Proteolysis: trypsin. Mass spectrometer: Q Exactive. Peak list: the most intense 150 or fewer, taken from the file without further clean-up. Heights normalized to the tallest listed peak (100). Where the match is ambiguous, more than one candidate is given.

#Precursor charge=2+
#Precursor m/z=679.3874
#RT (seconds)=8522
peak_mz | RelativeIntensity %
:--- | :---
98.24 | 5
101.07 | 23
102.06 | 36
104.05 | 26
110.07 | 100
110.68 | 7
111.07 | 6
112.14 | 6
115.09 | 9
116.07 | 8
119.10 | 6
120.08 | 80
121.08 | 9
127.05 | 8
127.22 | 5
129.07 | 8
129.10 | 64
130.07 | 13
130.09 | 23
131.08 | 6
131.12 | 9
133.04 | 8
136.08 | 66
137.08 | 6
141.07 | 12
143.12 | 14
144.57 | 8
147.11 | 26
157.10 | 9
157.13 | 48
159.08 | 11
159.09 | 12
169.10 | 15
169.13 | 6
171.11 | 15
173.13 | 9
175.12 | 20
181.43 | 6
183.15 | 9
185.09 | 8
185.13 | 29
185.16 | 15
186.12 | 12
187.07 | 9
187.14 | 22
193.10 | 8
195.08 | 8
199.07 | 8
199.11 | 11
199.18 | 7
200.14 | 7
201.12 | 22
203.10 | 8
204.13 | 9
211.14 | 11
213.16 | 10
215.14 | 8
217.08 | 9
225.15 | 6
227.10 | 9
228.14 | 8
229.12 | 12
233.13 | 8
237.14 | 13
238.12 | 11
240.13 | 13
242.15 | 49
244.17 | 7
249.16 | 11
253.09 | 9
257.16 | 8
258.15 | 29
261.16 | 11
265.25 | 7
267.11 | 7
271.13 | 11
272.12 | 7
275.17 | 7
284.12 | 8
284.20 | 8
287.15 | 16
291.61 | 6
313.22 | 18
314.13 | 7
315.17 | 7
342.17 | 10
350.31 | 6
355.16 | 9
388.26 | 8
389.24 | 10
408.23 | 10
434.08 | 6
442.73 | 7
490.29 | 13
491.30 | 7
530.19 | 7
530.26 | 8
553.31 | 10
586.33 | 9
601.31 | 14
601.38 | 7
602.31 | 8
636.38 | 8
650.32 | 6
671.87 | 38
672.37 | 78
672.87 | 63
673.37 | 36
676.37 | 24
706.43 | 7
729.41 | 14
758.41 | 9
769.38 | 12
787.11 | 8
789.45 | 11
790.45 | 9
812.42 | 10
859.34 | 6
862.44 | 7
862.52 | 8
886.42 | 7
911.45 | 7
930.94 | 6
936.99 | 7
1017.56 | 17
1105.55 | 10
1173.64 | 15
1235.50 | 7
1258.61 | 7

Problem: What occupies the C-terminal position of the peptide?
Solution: Lysine, i.e. K.

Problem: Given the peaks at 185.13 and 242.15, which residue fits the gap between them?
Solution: With a residue mass of 57.02, glycine (G) matches the gap of 57.02.

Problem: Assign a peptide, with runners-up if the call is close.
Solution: ALGVDLLWTLEK 0.99

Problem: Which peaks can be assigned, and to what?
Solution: y1 147.11, y3 389.24, y4 490.29, y5 676.37, y6 789.45, y8 1017.56, y10 1173.64, b2 185.13, b3 242.15, y1-H2O 129.10, y1-NH3 130.09, y2-H2O 258.15, a2 157.13, immonium E 102.06, immonium W 159.09, y6 isotope 790.45

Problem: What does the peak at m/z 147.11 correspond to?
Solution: The identity of the m/z 147.11 peak is y1: the last residue (K), charge 1+.

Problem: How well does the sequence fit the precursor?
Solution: Calculation gives m/z 679.3899, hence an error of -3.7 ppm.

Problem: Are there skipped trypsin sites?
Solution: No missed sites.

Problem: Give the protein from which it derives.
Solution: Glucose-6-phosphatase catalytic subunit 1 (g6pc1a.2, A0A8P4KU33), residues 234 to 245; number of other genes with the same peptide: 3.